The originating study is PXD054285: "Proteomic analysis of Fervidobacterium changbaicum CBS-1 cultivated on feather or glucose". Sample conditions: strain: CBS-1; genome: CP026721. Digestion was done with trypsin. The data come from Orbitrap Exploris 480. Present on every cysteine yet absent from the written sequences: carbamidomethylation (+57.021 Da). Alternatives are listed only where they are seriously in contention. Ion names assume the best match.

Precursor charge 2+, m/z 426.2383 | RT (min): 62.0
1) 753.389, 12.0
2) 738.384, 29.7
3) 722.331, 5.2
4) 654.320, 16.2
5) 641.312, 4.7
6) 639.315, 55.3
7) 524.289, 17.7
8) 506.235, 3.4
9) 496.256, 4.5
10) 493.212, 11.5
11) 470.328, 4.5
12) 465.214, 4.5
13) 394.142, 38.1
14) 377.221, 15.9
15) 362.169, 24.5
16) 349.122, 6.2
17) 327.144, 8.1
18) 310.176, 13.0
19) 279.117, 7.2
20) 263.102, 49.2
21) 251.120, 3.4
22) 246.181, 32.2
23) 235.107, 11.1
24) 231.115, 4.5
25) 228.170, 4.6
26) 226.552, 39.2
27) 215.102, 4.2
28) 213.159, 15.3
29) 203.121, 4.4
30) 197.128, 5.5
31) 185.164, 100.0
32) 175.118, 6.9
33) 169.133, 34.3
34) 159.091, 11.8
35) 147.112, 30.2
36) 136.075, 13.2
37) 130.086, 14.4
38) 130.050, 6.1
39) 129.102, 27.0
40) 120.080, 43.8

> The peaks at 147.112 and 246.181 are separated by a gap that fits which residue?
Delta = 99.069; match: valine (V) (residue mass 99.068).

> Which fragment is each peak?
185.164 (a2) | 639.315 (y5) | 263.102 (internal-DF) | 120.080 (immonium F) | 394.142 (internal-DFM) | 246.181 (y2) | 147.112 (y1) | 738.384 (y6) | 129.102 (y1-H2O) | 362.169 (internal-VDF) | 524.289 (y4) | 377.221 (y3) | 213.159 (b2) | 130.086 (y1-NH3) | 310.176 (b3-H2O) | 493.212 (internal-VDFM) | 235.107 (internal-DF-CO) | 279.117 (internal-FM) | 228.170 (y2-H2O) | 231.115 (internal-MV) | 203.121 (internal-MV-CO) | 215.102 (internal-VD) | 251.120 (internal-FM-CO)

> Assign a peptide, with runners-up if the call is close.
LVDFMVK
Match confidence: 0.99